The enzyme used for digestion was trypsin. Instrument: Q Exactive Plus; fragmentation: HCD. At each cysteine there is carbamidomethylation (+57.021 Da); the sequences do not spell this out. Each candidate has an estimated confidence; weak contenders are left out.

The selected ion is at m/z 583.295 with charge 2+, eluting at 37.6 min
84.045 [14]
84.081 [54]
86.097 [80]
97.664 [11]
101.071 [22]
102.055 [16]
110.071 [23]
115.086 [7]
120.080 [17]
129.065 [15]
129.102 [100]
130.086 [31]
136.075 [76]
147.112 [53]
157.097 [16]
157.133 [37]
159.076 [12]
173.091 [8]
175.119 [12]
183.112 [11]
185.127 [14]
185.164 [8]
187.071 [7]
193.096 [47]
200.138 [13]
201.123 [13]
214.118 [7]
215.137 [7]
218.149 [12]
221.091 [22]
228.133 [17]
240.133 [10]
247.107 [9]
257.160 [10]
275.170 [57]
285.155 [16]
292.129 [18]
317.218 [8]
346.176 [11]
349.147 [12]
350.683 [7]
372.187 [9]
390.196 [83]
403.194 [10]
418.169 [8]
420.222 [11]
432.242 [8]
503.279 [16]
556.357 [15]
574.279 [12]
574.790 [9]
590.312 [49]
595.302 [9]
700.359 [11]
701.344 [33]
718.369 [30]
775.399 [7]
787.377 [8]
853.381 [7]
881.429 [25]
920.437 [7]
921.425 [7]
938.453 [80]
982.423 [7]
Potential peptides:
1. AGVGYQSIDGAK [firm]
Elemental formula: C50H80N14O18
Intensity explained: 76%
Bond coverage: 10 of 11
Neutral mass: 1164.575 Da
Peak annotations: {"Imm-Q-NH3": 84.045, "Imm-K-NH3": 84.081, "Imm-L/I": 86.097, "a2": 101.071, "b2": 129.065, "y1-H2O": 129.102, "y1-NH3": 130.086, "Imm-Y": 136.075, "y1": 147.112, "int GV": 157.097, "int GY-CO": 193.096, "a3": 200.138, "y2-NH3": 201.123, "int GVG": 214.118, "y2": 218.149, "int GY": 221.091, "b3": 228.133, "y3-H2O": 257.160, "y3": 275.170, "b4": 285.155, "int YQ": 292.129, "int GYQ": 349.147, "y7-H2O(2+)": 350.683, "y4-H2O": 372.187, "y4": 390.196, "y5": 503.279, "y6": 590.312, "y7-H2O": 700.359, "y7-NH3": 701.344, "y7": 718.369, "y8": 881.429, "y9-H2O": 920.437, "y9-NH3": 921.425, "y9": 938.453}